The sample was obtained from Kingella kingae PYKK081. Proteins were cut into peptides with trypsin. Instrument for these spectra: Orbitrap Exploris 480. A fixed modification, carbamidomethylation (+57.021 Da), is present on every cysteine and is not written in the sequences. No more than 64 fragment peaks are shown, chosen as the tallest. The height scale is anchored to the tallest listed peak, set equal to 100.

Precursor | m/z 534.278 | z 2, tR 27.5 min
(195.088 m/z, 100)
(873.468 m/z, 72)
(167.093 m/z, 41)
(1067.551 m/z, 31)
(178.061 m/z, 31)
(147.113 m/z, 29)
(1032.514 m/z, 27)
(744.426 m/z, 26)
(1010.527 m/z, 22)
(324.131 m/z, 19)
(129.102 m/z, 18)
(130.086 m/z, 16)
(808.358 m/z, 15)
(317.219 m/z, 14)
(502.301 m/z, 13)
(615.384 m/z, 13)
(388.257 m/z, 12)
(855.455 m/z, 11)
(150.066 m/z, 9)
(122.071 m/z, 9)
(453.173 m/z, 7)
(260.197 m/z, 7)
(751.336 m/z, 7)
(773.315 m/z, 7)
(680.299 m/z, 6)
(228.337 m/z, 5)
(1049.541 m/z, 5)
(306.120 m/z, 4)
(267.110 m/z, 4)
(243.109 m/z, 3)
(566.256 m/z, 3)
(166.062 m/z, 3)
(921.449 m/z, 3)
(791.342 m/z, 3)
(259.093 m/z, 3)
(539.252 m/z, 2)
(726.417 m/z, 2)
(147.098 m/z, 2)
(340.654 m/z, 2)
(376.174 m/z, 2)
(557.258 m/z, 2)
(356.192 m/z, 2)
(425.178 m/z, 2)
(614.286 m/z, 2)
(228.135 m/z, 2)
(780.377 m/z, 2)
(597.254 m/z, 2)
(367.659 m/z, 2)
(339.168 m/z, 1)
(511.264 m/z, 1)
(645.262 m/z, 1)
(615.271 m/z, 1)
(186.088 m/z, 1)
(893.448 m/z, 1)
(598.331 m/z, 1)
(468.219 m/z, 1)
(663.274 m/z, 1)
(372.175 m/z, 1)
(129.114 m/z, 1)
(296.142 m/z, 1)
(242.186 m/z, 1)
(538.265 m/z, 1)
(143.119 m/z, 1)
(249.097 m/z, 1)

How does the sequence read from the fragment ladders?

With m/z 534.278 and charge 2+, the precursor has a neutral mass of 1066.541 Da.

y series from the C-terminal end, starting value H2O + H+ (19.018):
y1 147.113: +128.095 = K
y2 260.197: +113.084 = L/I
y3 317.219: +57.022 = G
y4 388.257: +71.038 = A
y5 502.301: +114.044 = N
y6 615.384: +113.083 = L/I
y7 744.426: +129.042 = E
y8 873.468: +129.042 = E
y9 1010.527: +137.059 = H
What is left from the last y ion to MH+: 57.02 = G

b ladder, starting at 1.007 for a proton, read from the N-terminus:
b2 195.088: +194.081 = a gap (could be G + H, in either order)
b3 324.131: +129.043 = E
b4 453.173: +129.042 = E
b5 566.256: +113.083 = L/I
b6 680.299: +114.043 = N
b7 751.336: +71.037 = A
b8 808.358: +57.022 = G
b9 921.449: +113.091 = L/I
Gap from the last b ion to MH+ - H2O: 128.09 = K

The peptide assignment is GHEELNAGLK, for which the calculated mass is 1066.541 Da. Telling L from I takes more than these masses.

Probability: 99%
Fragment ions: y1 (147.113) | y2 (260.197) | y3 (317.219) | y4 (388.257) | y5 (502.301) | y6 (615.384) | y7 (744.426) | y8 (873.468) | y9 (1010.527) | b2 (195.088) | b3 (324.131) | b4 (453.173) | b5 (566.256) | b6 (680.299) | b6²⁺ (340.654) | b7 (751.336) | b7²⁺ (376.174) | b8 (808.358) | b9 (921.449) | y1-H2O (129.102) | y1-NH3 (130.086) | y2-H2O (242.186) | y7-H2O (726.417) | y8-H2O (855.455) | b3-H2O (306.120) | b6-NH3 (663.274) | b7-NH3²⁺ (367.659) | a2 (167.093) | a4 (425.178) | a5 (538.265) | a9 (893.448) | prec (1067.551) | int(NA) (186.088) | int(LN) (228.135) | int(NAG) (243.109) | int(HE-H2O) (249.097) | int(EE) (259.093) | int(HE) (267.110) | int(LNAG) (356.192) | int(EEL) (372.175)